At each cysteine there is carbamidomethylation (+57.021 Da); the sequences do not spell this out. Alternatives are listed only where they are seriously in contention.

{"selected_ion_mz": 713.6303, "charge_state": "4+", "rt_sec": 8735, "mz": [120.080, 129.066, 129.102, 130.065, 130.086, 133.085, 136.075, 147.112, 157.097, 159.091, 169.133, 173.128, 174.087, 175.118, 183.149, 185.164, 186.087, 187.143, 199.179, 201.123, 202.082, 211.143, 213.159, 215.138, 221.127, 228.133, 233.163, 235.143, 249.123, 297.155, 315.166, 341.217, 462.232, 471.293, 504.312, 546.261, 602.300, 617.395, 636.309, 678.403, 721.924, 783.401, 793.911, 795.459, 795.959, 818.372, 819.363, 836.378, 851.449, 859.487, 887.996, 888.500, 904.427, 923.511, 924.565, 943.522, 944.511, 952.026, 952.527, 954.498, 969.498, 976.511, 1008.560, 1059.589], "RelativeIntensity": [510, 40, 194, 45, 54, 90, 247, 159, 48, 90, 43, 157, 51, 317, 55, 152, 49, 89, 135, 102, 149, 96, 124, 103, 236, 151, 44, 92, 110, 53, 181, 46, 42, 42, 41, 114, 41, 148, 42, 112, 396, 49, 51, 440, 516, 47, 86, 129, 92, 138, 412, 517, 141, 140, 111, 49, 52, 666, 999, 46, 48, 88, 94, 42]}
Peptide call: NSLFTGDTLGAGQFSFQRPLLVLVDR - 90%
Mods: none | Molecular formula: C129H203N35O38 | Calculated monoisotopic mass: 2850.5028 Da | Matched intensity: 72% | Backbone bonds with an ion: 12 of 25 | Protein match: Sec1 family domain-containing protein 1 (SCFD1, Q8WVM8) | Residues: 238-263 | Species: Homo sapiens | Measured neutral mass: 2850.492 Da
Peak identities: immonium F = 120.080, int GA = 129.066, int SL-CO = 173.128, a2 = 174.087, y1 = 175.118, int PL-CO = 183.149, int LV-CO = 185.164, int GQ = 186.087, int TL-CO = 187.143, int SL = 201.123, b2 = 202.082, int PL = 211.143, int LV = 213.159, int TL = 215.138, int FT-CO = 221.127, int FT = 249.123, b3-H2O = 297.155, b3 = 315.166, b4 = 462.232, y11++ = 678.403, y12++ = 721.924, y13++ = 795.459, y13++ isotope = 795.959, b8 = 836.378, y14++ = 859.487, y15++ = 887.996, y15++ isotope = 888.500, y16++ = 923.511, y17++ = 952.026, y17++ isotope = 952.527, y18++ = 1008.560

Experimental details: The origin of the sample is Homo sapiens. Experimental condition: run type: fraction series; strain: HEK293; material: cells; dose: 1 mg peptide; fraction: 03. Protein cleavage by trypsin. Fragmented by HCD.